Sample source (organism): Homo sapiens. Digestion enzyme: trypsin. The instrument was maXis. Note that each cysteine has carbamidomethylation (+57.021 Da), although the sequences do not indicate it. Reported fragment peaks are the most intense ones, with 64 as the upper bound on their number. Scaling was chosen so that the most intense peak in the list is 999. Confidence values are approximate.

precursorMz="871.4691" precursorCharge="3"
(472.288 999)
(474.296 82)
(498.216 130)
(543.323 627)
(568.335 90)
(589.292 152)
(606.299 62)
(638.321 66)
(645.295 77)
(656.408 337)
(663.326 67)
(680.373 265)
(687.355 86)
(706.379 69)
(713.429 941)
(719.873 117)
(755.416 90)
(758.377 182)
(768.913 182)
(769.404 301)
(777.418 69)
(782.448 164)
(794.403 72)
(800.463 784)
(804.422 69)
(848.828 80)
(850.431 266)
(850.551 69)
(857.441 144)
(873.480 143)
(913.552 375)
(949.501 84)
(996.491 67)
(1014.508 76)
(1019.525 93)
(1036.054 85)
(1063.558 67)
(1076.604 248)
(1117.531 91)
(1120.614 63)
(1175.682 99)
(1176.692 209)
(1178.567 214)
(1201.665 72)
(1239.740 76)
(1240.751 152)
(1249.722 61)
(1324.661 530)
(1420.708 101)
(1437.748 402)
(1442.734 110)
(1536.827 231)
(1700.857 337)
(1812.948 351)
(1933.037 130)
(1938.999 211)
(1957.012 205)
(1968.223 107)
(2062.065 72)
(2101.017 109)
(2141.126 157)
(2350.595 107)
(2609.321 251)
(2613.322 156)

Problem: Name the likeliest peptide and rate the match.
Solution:
#1 TAHISGLPPSTDFIVYLSGLAPSIR [highly likely, 90%]

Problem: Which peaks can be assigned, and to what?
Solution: y4 = 472.288, internal PPSTD = 498.216, y5 = 543.323, b12^2+ = 589.292, y6 = 656.408, b7 = 680.373, y7 = 713.429, b15^2+ = 768.913, b8 = 777.418, y8-H2O = 782.448, y8 = 800.463, b16^2+ = 850.431, y9 = 913.552, y10 = 1076.604, y11 = 1175.682, b13 = 1324.661, b14 = 1437.748, b15 = 1536.827, b17 = 1812.948, y18 = 1933.037, b19-H2O = 1938.999, b19 = 1957.012, b21 = 2141.126

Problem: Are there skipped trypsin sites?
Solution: No, none.

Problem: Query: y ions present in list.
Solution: y4, y5, y6, y7, y8, y9, y10, y11 and y18.

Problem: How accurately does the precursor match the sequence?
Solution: The theoretical m/z is 871.4743, which gives an error of -5.9 ppm.

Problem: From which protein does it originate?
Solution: Tenascin (TNC, P24821), residues 1492 to 1516.